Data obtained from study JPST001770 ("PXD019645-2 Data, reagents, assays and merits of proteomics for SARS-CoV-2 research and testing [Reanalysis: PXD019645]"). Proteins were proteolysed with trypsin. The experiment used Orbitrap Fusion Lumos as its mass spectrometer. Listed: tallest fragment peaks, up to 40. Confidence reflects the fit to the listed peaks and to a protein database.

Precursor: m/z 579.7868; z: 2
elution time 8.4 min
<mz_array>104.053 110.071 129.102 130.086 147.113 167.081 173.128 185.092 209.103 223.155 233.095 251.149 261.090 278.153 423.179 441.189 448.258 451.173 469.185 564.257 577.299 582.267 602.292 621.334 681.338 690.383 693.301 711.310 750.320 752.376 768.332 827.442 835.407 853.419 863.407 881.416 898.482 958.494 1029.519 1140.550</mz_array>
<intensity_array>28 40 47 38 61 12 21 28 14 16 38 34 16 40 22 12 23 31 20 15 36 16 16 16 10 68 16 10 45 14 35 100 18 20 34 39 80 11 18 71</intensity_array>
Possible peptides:
- EMAHLEGLMK (0.99)
Chemical formula: C49H83N13O15S2 | Calculated monoisotopic mass: 1157.5573 Da | Precursor mass error: +1.5 ppm | Share of listed intensity explained: 81% | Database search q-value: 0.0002 | Measured neutral mass: 1157.559 Da
Annotated peaks: 147.11 [y1]; 278.15 [y2]; 448.26 [y4]; 577.30 [y5]; 690.38 [y6]; 827.44 [y7]; 898.48 [y8]; 1029.52 [y9]; 261.09 [b2]; 469.19 [b4]; 582.27 [b5]; 711.31 [b6]; 768.33 [b7]; 881.42 [b8]; 129.10 [y1-H2O]; 130.09 [y1-NH3]; 451.17 [b4-H2O]; 564.26 [b5-H2O]; 693.30 [b6-H2O]; 750.32 [b7-H2O]; 863.41 [b8-H2O]; 233.10 [a2]; 441.19 [a4]; 853.42 [a8]; 209.10 [AH internal]; 223.16 [HL-CO internal]; 251.15 [HL internal]; 104.05 [immonium M]; 110.07 [immonium H]